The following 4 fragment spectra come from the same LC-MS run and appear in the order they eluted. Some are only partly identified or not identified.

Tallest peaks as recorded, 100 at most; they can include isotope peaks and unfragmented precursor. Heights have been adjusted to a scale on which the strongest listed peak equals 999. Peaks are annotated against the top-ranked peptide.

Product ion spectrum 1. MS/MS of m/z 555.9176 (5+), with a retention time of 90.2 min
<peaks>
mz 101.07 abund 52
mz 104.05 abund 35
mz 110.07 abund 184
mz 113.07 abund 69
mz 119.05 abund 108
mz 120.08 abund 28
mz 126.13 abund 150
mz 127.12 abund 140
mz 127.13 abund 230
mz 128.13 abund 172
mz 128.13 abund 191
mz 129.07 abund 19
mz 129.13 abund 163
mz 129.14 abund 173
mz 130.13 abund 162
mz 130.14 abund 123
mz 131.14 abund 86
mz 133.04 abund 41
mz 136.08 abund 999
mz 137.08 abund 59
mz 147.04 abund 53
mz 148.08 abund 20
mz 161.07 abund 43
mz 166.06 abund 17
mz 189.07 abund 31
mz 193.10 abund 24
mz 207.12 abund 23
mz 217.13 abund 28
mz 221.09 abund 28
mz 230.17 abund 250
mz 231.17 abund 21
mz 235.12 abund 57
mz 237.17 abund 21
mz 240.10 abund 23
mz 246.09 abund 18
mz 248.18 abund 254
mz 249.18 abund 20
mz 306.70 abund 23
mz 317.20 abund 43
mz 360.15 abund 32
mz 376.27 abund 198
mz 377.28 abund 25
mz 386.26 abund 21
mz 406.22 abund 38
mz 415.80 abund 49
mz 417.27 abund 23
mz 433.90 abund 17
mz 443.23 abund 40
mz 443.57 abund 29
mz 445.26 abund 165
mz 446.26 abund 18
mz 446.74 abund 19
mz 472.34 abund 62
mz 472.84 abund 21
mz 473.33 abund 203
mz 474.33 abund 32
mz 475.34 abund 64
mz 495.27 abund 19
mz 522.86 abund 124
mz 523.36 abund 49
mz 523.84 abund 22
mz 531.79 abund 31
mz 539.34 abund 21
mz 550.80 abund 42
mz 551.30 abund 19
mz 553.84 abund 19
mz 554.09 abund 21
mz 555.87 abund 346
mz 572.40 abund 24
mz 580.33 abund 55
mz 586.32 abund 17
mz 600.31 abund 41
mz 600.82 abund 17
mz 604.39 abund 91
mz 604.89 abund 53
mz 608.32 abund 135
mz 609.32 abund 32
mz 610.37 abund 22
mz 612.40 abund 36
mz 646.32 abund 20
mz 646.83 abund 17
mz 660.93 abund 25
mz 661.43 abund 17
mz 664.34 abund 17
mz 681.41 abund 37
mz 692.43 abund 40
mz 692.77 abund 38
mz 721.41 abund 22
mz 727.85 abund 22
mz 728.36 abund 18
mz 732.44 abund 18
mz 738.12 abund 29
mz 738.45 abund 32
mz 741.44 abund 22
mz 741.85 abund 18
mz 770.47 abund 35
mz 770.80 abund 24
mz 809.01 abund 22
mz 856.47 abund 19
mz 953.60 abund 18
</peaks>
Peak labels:
376.27	y1+ +K[TMT6plex]
473.33	y2+ +P
237.17	y2++
415.80	y3++ +K[TMT6plex]
472.34	y4++ +L
522.86	y5++ +T
604.39	y6++ +Y
660.93	y7++ +L
809.01	y10++ +PAQ
727.85	b11++
161.07	internal GM-CO
189.07	internal GM
207.12	internal PH-CO
235.12	internal PH
246.09	internal MN
572.40	internal TLK[TMT6plex]
101.07	Imm-Q
104.05	Imm-M
110.07	Imm-H
136.08	Imm-Y
230.17	intact tag
126.13	tag reporter
127.12	tag reporter
127.13	tag reporter
128.13	tag reporter
128.13	tag reporter
129.13	tag reporter
129.14	tag reporter
130.13	tag reporter
130.14	tag reporter
131.14	tag reporter
137.08	Imm-Y iso1
231.17	intact tag iso1
377.28	y1+ iso1
472.84	y4++ iso1
474.33	y2+ iso1
523.36	y5++ iso1
604.89	y6++ iso1
661.43	y7++ iso1
728.36	b11++ iso1
Best hit: [TMT6plex]-YGMNPHQTPAQLYTLK[TMT6plex]PK[TMT6plex] isolated at M+1 - highly likely

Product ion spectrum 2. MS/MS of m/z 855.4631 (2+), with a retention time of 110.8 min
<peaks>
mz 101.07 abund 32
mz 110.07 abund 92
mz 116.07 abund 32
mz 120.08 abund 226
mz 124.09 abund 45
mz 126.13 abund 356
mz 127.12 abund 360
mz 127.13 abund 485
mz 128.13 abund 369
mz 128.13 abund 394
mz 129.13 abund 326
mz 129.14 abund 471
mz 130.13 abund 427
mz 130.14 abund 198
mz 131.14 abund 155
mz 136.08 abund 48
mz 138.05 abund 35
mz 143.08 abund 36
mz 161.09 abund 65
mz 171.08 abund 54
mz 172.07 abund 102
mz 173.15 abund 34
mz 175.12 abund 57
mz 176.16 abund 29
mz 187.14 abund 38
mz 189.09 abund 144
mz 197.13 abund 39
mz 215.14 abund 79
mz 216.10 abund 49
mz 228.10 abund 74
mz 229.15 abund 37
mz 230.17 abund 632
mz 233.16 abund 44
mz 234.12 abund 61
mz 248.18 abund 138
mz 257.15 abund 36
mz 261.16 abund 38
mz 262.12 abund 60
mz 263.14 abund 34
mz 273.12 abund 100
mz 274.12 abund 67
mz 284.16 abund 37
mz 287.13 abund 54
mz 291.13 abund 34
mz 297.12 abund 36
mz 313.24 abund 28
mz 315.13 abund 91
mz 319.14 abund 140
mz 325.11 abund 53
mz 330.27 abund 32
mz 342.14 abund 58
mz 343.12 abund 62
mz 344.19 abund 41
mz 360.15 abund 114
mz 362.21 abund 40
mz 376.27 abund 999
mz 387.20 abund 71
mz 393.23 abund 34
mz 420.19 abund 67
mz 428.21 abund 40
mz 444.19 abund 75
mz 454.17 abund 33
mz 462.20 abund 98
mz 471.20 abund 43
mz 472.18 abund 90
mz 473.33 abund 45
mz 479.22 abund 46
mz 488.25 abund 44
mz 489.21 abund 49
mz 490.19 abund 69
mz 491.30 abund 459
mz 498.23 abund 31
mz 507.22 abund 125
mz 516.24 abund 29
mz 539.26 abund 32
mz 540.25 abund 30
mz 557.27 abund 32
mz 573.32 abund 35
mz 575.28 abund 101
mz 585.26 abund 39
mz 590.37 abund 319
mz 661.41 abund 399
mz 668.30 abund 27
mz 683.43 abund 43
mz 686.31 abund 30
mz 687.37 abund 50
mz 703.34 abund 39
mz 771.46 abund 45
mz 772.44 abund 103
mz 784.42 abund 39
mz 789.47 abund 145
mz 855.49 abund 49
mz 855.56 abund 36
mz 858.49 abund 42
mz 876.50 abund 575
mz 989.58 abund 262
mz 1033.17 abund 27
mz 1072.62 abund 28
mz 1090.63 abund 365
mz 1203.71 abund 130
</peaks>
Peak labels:
376.27	y1+ +K[TMT6plex]
491.30	y2+ +D
590.37	y3+ +V
661.41	y4+ +A
789.47	y5+ +Q
876.50	y6+ +S
989.58	y7+ +L
1090.63	y8+ +T
1203.71	y9+ +L
189.09	b2+ +ST
360.15	b4+ +GN
507.22	b5+ +F
771.46	y5-H2O+
772.44	y5-NH3+
858.49	y6-H2O+
1072.62	y8-H2O+
171.08	b2-H2O+
228.10	b3-H2O+
342.14	b4-H2O+
343.12	b4-NH3+
489.21	b5-H2O+
490.19	b5-NH3+
703.34	b7-H2O+
161.09	a2+
479.22	a5+
172.07	internal GN
187.14	internal LT-CO
197.13	internal LT-H2O
215.14	internal LT
216.10	internal SQ
233.16	internal FL-CO
234.12	internal NF-CO
261.16	internal FL
262.12	internal NF
273.12	internal TGN
287.13	internal SQA
319.14	internal GNF
344.19	internal FLT-H2O
362.21	internal FLT
420.19	internal TGNF
101.07	Imm-Q
120.08	Imm-F
230.17	intact tag
126.13	tag reporter
127.12	tag reporter
127.13	tag reporter
128.13	tag reporter
128.13	tag reporter
129.13	tag reporter
129.14	tag reporter
130.13	tag reporter
130.14	tag reporter
131.14	tag reporter
Best hit: STGNFLTLSQAVDK[TMT6plex] - almost certain

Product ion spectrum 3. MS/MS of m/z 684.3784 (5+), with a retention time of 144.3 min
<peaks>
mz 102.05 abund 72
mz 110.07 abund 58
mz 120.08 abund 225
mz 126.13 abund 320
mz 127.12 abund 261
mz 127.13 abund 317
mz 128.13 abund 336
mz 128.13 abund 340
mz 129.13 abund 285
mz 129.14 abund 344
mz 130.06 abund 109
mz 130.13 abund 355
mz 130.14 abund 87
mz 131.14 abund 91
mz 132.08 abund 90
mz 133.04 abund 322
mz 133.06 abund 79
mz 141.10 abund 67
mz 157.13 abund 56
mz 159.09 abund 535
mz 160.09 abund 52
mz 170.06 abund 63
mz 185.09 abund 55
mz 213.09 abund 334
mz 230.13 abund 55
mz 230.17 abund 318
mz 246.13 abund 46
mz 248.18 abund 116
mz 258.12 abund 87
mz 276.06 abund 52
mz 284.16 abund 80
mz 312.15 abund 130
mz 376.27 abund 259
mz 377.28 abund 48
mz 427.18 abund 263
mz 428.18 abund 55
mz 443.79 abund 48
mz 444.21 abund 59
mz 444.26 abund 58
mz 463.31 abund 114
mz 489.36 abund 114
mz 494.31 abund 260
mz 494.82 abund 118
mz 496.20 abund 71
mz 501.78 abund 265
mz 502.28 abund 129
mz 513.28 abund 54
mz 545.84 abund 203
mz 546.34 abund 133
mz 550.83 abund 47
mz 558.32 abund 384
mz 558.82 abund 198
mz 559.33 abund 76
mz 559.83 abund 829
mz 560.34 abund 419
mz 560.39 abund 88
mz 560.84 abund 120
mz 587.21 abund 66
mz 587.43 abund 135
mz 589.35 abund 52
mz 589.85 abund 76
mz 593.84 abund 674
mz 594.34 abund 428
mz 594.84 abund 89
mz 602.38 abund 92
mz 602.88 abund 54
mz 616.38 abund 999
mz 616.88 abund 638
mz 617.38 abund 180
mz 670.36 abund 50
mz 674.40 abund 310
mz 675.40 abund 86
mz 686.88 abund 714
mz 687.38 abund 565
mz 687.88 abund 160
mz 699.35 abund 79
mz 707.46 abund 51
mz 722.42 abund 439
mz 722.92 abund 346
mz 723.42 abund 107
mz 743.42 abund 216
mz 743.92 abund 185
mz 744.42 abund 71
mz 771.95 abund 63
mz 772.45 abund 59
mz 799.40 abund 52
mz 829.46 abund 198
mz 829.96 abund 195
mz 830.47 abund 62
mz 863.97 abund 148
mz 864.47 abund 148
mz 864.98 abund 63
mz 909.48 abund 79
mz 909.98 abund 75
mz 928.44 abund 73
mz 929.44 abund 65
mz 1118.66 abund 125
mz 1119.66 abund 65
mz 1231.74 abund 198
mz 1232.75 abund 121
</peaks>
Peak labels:
376.27	y1+ +K[TMT6plex]
463.31	y2+ +S
674.40	y4+ +PN
501.78	y7++ +GRD
558.32	y8++ +I
593.84	y9++ +A
686.88	y10++ +W
743.42	y11++ +L
587.43	b1+ +[TMT6plex]-K[TMT6plex]
443.79	b4++ +PTT
494.31	b5++ +T
1118.66	b6+ +M
559.83	b6++
1231.74	b7+ +I
616.38	b7++
722.42	b9++ +PD
771.95	b10++ +V
829.46	b11++ +D
909.48	b12++ +C[Carbamidomethyl]
550.83	b6-H2O++
185.09	internal PD-CO
213.09	internal PD
230.13	internal WA-CO
258.12	internal WA
276.06	internal DC[Carbamidomethyl]
312.15	internal PDV
427.18	internal PDVD
587.21	internal PDVDC[Carbamidomethyl]
133.04	Imm-C(cam)
159.09	Imm-W
230.17	intact tag
126.13	tag reporter
127.12	tag reporter
127.13	tag reporter
128.13	tag reporter
128.13	tag reporter
129.13	tag reporter
129.14	tag reporter
130.13	tag reporter
130.14	tag reporter
131.14	tag reporter
160.09	Imm-W iso1
377.28	y1+ iso1
428.18	internal PDVD iso1
494.82	b5++ iso1
502.28	y7++ iso1
558.82	y8++ iso1
560.34	b6++ iso1
560.84	b6++ iso2
594.34	y9++ iso1
594.84	y9++ iso2
616.88	b7++ iso1
617.38	b7++ iso2
675.40	y4+ iso1
687.38	y10++ iso1
687.88	y10++ iso2
722.92	b9++ iso1
723.42	b9++ iso2
743.92	y11++ iso1
744.42	y11++ iso2
772.45	b10++ iso1
829.96	b11++ iso1
830.47	b11++ iso2
909.98	b12++ iso1
1119.66	b6+ iso1
1232.75	b7+ iso1
Best hit: [TMT6plex]-K[TMT6plex]PTTTMIPDVDC[Carbamidomethyl]LLWAIGRDPNSK[TMT6plex] isolated at M+2 - almost certain

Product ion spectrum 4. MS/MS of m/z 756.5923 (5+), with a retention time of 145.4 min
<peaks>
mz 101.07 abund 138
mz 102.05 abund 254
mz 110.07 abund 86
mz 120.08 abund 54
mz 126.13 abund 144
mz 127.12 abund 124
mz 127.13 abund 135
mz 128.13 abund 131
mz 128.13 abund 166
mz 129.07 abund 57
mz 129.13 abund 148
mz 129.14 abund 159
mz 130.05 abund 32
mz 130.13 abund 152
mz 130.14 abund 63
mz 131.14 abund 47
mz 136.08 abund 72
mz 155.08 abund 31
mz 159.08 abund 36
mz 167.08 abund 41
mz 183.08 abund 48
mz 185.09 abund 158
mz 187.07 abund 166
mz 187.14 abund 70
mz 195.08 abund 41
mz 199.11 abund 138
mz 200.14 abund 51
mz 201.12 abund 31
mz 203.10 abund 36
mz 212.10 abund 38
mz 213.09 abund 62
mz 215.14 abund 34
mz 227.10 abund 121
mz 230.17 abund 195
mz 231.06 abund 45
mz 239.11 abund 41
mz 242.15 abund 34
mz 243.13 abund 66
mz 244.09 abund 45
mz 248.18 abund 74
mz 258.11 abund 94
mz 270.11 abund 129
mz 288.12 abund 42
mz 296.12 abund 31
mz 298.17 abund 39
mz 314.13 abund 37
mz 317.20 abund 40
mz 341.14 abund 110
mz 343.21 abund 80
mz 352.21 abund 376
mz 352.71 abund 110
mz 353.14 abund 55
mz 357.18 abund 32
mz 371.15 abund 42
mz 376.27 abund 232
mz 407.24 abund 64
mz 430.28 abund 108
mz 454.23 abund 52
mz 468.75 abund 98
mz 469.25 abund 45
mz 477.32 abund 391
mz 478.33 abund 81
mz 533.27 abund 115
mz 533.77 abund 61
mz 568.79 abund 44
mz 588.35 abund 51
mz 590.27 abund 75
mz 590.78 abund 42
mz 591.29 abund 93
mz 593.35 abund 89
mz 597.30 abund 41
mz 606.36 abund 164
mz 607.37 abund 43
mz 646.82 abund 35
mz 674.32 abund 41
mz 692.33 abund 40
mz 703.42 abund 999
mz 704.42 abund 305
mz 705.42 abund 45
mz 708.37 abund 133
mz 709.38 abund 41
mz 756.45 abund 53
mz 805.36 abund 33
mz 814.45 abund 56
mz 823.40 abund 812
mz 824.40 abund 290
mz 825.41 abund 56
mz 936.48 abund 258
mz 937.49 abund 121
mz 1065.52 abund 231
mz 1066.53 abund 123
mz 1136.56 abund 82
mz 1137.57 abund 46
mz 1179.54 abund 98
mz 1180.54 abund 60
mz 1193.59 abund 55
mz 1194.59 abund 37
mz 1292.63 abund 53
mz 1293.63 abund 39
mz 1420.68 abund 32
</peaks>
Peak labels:
376.27	y1+ +K[TMT6plex]
477.32	y2+ +T
606.36	y3+ +E
703.42	y4+ +P
352.21	y4++
317.20	b1+ +[TMT6plex]-S
430.28	b2+ +L
593.35	b3+ +Y
708.37	b4+ +D
823.40	b5+ +D
936.48	b6+ +I
1065.52	b7+ +E
1136.56	b8+ +A
1193.59	b9+ +G
588.35	y3-H2O+
343.21	y4-H2O++
814.45	y5-NH3+
407.24	y5-H2O++
129.07	internal AG
159.08	internal GE-CO
185.09	internal TT-H2O
187.07	internal GE
187.14	internal TL-CO
199.11	internal PE-CO
203.10	internal TT
215.14	internal TL
227.10	internal PE
231.06	internal DD
239.11	internal HT
242.15	internal LQ
243.13	internal IE
244.09	internal EN
258.11	internal EAG
270.11	internal GET-H2O
288.12	internal GET
357.18	internal IEN
101.07	Imm-Q
102.05	Imm-E
110.07	Imm-H
136.08	Imm-Y
230.17	intact tag
126.13	tag reporter
127.12	tag reporter
127.13	tag reporter
128.13	tag reporter
128.13	tag reporter
129.13	tag reporter
129.14	tag reporter
130.13	tag reporter
130.14	tag reporter
131.14	tag reporter
352.71	y4++ iso1
478.33	y2+ iso1
607.37	y3+ iso1
704.42	y4+ iso1
705.42	y4+ iso2
709.38	b4+ iso1
824.40	b5+ iso1
825.41	b5+ iso2
937.49	b6+ iso1
1066.53	b7+ iso1
1137.57	b8+ iso1
1194.59	b9+ iso1
Best hit: [TMT6plex]-SLYDDIEAGETTLP[Oxidation]GDAIHTMIENLQPETK[TMT6plex] isolated at M+3 - more likely than not; [TMT6plex]-SLYDDIEAGETTLPGDAIHTM[Oxidation]IENLQPETK[TMT6plex] isolated at M+3 - less likely
The site of the modification is ambiguous.

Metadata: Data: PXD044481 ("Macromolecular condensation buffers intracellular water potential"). The sample is from Mus musculus. Sample conditions: material: primary lung fibroblasts; tmt channels: control, hypoosmotic, hyperosmotic, low temperature, high temperature (duplicates) mixed in one run. Protease: trypsin. How were the spectra acquired? On Q Exactive, using HCD.